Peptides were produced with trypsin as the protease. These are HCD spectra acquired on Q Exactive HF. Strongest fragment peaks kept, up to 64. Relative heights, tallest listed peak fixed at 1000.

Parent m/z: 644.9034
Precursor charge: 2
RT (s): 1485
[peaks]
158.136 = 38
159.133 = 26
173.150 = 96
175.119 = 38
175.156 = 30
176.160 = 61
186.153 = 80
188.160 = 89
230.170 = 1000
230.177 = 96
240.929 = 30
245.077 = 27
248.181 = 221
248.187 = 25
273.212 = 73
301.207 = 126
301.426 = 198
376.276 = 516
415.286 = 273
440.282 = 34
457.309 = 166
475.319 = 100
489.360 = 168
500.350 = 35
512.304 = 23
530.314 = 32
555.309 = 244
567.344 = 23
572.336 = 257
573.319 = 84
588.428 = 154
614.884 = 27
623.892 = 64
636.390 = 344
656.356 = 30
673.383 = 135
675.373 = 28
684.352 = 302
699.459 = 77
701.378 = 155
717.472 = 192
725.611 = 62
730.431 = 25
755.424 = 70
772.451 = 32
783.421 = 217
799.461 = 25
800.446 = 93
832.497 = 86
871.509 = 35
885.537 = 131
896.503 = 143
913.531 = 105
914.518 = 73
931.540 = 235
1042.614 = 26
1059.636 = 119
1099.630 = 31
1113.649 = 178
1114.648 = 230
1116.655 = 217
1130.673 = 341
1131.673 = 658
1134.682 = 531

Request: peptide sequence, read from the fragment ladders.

The uncharged mass of the precursor at m/z 644.9034 (2+) is 1287.792 Da.

y ladder as read from the C-terminus, with water plus a proton (19.018) as the base:
y1 376.276: +357.258 = K(+229.16)
y2 489.360: +113.084 = L/I
y3 588.428: +99.068 = V
y4 717.472: +129.044 = E
y5 832.497: +115.025 = D
End of the y ladder to MH+: 456.30 = a gap that could be A + R, or L/I + N, or Q + V, after taking off the terminal +229.16

b ladder (N-terminus first), start = proton (1.007):
b1 301.207: +300.200 = A with the terminal +229.16
b2 457.309: +156.102 = R
b3 572.336: +115.027 = D
b4 701.378: +129.042 = E
b5 800.446: +99.068 = V
b6 913.531: +113.085 = L/I
(MH+ - H2O) less the final b ion: 357.26 = K(+229.16)

The matched peptide is [TMT6plex]-ARDEVIK[TMT6plex], calculated mass 1287.792 Da. The masses do not tell L from I, so that choice is not read from the ladders.

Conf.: very strong, 99%
Peaks accounted for: [(376.276, "y1+ +K[TMT6plex]"), (489.360, "y2+ +I"), (588.428, "y3+ +V"), (717.472, "y4+ +E"), (832.497, "y5+ +D"), (301.207, "b1+ +[TMT6plex]-A"), (457.309, "b2+ +R"), (572.336, "b3+ +D"), (701.378, "b4+ +E"), (800.446, "b5+ +V"), (913.531, "b6+ +I"), (699.459, "y4-H2O+"), (440.282, "b2-NH3+"), (555.309, "b3-NH3+"), (684.352, "b4-NH3+"), (783.421, "b5-NH3+"), (896.503, "b6-NH3+"), (273.212, "a1+"), (673.383, "a4+"), (772.451, "a5+"), (885.537, "a6+"), (636.390, "p-NH3++"), (230.170, "tag ion")]